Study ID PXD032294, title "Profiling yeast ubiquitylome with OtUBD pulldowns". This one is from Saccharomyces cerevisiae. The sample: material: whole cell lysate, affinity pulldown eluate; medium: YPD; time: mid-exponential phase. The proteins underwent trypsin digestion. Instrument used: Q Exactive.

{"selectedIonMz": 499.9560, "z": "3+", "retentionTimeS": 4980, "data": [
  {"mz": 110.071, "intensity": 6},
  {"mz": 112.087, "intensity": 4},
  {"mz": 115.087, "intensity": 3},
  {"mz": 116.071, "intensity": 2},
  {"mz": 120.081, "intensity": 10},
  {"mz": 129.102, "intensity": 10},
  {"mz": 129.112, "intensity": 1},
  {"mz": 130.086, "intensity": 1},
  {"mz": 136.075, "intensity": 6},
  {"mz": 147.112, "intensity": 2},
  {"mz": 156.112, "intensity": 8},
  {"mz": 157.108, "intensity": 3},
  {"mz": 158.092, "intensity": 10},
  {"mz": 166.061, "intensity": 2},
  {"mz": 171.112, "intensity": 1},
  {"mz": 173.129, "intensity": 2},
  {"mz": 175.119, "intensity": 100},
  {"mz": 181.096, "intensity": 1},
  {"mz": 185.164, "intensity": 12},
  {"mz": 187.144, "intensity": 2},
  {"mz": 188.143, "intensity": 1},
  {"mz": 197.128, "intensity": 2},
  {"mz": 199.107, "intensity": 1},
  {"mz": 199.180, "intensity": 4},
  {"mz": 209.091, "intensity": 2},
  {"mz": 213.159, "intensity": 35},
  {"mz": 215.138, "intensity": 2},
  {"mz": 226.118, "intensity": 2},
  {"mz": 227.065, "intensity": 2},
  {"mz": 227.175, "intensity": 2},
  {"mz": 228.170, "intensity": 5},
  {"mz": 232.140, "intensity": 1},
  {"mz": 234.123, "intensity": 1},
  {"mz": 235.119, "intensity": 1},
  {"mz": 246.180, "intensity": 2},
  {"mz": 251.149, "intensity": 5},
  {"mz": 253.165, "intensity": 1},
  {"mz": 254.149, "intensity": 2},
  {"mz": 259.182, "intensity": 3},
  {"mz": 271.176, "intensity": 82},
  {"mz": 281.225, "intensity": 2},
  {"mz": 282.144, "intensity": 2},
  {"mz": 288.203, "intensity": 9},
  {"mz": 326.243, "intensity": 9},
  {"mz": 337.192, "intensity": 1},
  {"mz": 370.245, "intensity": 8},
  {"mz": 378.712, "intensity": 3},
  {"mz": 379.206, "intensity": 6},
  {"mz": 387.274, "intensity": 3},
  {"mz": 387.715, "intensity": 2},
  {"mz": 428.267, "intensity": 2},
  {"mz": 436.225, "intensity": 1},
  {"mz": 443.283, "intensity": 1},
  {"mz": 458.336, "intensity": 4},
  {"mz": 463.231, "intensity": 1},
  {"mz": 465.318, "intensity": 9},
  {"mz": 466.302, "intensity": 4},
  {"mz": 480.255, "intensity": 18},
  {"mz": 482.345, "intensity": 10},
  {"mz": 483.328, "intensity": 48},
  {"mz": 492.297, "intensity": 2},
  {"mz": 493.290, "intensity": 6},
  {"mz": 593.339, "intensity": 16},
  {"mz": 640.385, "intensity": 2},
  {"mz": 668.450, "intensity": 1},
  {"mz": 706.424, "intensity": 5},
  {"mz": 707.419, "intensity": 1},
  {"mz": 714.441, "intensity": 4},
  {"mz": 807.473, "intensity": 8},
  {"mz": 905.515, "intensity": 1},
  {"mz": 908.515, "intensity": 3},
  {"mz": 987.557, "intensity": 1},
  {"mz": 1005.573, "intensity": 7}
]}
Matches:
#1 NKIHPTTIITGFR (confidence 0.99)
Elemental formula: C68H112N20O18
Error: -0.1 ppm
Protein's organism: Saccharomyces cerevisiae
Precursor neutral mass: 1496.846 Da
Order taken from the database: N1-H4, G11-F12
Peak assignments: 110.07 = imm. H, 112.09 = imm. R-NH3, 120.08 = imm. F, 129.11 = imm. R, 157.11 = y(1)-H2O, 158.09 = y(1)-NH3, 175.12 = y(1), 226.12 = b(2)-NH3, 337.19 = b(6)-H2O++, 379.21 = y(3), 387.72 = b(7)-H2O++, 463.23 = y(4)-NH3, 480.26 = y(4), 493.29 = b(4), 593.34 = y(5), 706.42 = y(6), 807.47 = y(7), 905.52 = b(8), 908.52 = y(8), 987.56 = y(9)-H2O, 1005.57 = y(9)